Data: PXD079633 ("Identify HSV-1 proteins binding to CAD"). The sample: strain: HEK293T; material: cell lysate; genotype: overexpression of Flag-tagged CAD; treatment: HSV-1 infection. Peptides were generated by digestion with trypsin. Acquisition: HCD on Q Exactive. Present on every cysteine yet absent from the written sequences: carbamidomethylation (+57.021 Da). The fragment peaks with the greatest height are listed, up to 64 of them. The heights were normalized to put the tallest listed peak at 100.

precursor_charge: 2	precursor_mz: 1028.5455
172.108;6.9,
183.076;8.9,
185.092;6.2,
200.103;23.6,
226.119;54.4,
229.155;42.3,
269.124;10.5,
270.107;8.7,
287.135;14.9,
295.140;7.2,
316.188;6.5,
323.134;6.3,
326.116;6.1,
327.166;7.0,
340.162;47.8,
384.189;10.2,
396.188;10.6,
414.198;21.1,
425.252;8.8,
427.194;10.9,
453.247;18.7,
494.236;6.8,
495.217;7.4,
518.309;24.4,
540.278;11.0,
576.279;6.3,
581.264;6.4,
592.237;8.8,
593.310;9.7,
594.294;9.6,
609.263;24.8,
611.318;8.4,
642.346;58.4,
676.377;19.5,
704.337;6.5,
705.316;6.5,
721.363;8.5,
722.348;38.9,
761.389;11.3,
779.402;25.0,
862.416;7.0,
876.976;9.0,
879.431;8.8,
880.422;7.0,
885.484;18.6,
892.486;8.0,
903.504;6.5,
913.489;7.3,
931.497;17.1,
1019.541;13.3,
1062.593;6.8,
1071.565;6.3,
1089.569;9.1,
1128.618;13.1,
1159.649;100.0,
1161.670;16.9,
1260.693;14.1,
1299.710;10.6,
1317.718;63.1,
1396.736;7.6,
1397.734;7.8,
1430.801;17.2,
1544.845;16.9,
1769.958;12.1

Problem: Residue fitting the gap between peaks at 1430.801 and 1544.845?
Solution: A gap of 114.044 fits asparagine (N), residue mass 114.043.

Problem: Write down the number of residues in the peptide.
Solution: 20 residues in total.

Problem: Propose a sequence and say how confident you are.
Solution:
1. QASPQNLGTPGLLHPQTSPL, 0.99

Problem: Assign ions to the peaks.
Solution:
172.108  a2
183.076  b2-NH3
185.092  internal-SP
200.103  b2
226.119  internal-PQ
229.155  y2
269.124  b3-H2O
270.107  b3-NH3
287.135  b3
316.188  y3
327.166  internal-PQT
340.162  internal-PQN
384.189  b4
414.198  internal-PQTS
427.194  internal-SPQN
453.247  internal-PQNL
494.236  b5-H2O
495.217  b5-NH3
518.309  internal-PGLLH
609.263  b6-NH3
611.318  internal-PQNLGT
642.346  y6
721.363  b7-H2O
722.348  b7-NH3
761.389  y7-H2O
779.402  y7
876.976  y17-NH3 2+
879.431  b9-H2O
880.422  b9-NH3
885.484  y17 2+
892.486  y8
1019.541  prec-H2O 2+
1062.593  y10
1159.649  y11
1260.693  y12
1299.710  y13-H2O
1317.718  y13
1396.736  b14-H2O
1397.734  b14-H2O 13C
1430.801  y14
1544.845  y15
1769.958  y17

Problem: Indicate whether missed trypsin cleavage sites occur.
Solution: There are none.